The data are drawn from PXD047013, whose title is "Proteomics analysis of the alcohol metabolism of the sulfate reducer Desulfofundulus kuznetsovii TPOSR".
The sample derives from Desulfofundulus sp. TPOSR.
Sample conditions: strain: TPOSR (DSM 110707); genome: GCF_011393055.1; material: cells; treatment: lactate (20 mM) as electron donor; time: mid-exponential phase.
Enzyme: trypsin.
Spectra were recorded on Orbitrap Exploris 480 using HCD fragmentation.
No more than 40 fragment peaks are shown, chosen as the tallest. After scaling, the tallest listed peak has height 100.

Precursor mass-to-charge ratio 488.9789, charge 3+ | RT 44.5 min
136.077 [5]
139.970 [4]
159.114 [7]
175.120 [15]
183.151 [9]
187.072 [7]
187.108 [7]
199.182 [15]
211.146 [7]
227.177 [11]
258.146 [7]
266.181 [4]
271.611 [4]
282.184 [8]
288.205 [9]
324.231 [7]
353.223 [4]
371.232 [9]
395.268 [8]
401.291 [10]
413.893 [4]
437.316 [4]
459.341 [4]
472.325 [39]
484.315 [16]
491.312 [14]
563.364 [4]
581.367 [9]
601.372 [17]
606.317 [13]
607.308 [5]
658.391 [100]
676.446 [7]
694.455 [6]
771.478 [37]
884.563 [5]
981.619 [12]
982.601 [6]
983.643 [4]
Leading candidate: ILSVAPLLGEAIIR
Assignment confidence: very high
Modified residues: none; Elemental formula: C68H121N17O18; Precursor mass error: +5.0 ppm; Explained intensity: 87%; Backbone bonds with an ion: 10 of 13; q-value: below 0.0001; Protein: Ribose-phosphate pyrophosphokinase (prs, A0A1M6CUL5); Order taken from the database: S3-A5
Ion assignments: 159.11 (int. SV-CO), 175.12 (y1), 183.15 (int. PL-CO), 187.07 (int. GE), 187.11 (int. SV), 199.18 (a2), 211.15 (int. PL), 227.18 (b2), 258.15 (int. SVA), 282.18 (int. APL), 288.21 (y2), 324.23 (int. PLL), 371.23 (int. LSVA), 395.27 (b4-H2O), 401.29 (y3), 472.33 (y4), 484.32 (b5), 491.31 (y9++), 563.36 (b6-H2O), 581.37 (b6), 601.37 (y5), 658.39 (y6), 676.45 (b7-H2O), 694.46 (b7), 771.48 (y7), 884.56 (y8), 981.62 (y9)